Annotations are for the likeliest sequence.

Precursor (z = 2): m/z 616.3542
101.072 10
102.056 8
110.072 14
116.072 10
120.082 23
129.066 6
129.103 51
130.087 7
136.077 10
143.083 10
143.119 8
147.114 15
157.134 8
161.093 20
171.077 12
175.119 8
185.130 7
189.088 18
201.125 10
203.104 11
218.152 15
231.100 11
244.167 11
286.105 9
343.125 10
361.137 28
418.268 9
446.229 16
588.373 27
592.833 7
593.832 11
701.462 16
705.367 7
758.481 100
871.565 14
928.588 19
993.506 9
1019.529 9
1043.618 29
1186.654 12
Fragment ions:
y1 147.114
y2 218.152
y4 418.268
y6 588.373
y7 701.462
y8 758.481
y9 871.565
y10 928.588
y11 1043.618
b2 189.088
b4 361.137
y1-H2O 129.103
y1-NH3 130.087
y2-NH3 201.125
b2-H2O 171.077
b3-H2O 286.105
b4-H2O 343.125
a2 161.093
internal IA-CO 157.134
internal IA 185.130
Assignment: STDGIGLGLSIAK (very high, 99%)
Modifications: none | Elemental formula: C53H94N14O19 | Matched intensity: 67% | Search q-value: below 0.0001 | Observed mass: 1230.694 Da | Order taken from the database: S1-T2, G8-L9, S10-I11

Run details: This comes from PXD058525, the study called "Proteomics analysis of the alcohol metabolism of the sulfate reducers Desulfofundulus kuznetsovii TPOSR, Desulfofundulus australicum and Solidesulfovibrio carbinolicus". Conditions of this sample: material: cells; genotype: wild type; treatment: electron donor: methanol; dose: 20 mM; medium: sulfate basal medium with cobalt and vitamin B12; time: mid-exponential phase. Digest: trypsin. Fragment spectra were generated by HCD and measured on Orbitrap Exploris 480.